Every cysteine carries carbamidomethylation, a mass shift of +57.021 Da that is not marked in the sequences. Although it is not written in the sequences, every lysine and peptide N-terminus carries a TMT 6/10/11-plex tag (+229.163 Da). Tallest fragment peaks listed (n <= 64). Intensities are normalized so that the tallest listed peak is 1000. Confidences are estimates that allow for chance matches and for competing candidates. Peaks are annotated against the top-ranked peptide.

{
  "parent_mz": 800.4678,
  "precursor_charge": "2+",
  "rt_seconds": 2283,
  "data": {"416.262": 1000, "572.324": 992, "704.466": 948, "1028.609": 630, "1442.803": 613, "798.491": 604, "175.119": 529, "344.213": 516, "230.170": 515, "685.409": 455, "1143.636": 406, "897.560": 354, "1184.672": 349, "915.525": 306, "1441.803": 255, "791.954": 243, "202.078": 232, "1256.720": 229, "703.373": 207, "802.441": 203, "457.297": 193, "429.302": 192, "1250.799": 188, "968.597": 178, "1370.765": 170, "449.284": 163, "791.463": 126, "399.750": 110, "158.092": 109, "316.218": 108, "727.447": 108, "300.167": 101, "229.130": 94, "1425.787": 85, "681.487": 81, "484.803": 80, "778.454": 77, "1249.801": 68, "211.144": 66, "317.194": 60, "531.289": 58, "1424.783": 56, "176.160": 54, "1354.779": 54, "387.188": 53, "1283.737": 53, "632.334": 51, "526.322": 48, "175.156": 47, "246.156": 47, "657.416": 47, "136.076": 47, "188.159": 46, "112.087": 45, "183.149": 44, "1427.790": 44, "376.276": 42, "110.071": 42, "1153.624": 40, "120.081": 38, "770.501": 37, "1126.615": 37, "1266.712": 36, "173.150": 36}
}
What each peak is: 112.087 imm(R-NH3), 158.092 y1-NH3, 175.119 y1, 229.130 y2-NH3, 230.170 cleaved tag, 246.156 y2, 300.167 y3-NH3, 316.218 a1, 317.194 y3, 344.213 b1, 387.188 internal VATD, 416.262 y4, 429.302 a2, 457.297 b2, 531.289 y5, 572.324 b3, 632.334 y6, 657.416 a4, 685.409 b4, 703.373 y7, 770.501 a5, 791.463 prec-H2O^2+, 791.954 prec-NH3^2+, 798.491 b5, 802.441 y8, 897.560 b6, 915.525 y9, 968.597 b7, 1028.609 y10, 1126.615 y11-NH3, 1143.636 y11, 1184.672 b9, 1256.720 y12, 1266.712 b10-NH3, 1283.737 b10, 1354.779 b11
Likeliest peptide: NIDILVATDVAAR
Reliability: 99%
Elemental formula: C67[13C]4H123N18[15N]O22 | Share of listed intensity explained: 71% | Cleavages seen: 12 of 12 | Precursor neutral mass: 1598.921 Da | Order not shown by the fragments: none

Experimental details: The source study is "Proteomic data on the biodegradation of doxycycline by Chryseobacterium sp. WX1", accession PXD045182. Species of origin: Chryseobacterium sp. P567. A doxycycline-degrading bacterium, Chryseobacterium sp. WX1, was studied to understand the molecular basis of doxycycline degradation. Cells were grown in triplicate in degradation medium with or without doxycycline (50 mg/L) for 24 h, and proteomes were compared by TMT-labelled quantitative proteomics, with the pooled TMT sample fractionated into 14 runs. Sample details: strain: WX1; material: cells; time: 24 h; medium: doxycycline degradation medium. Cleaved with trypsin. Spectra from Orbitrap Exploris 480, fragmentation method HCD.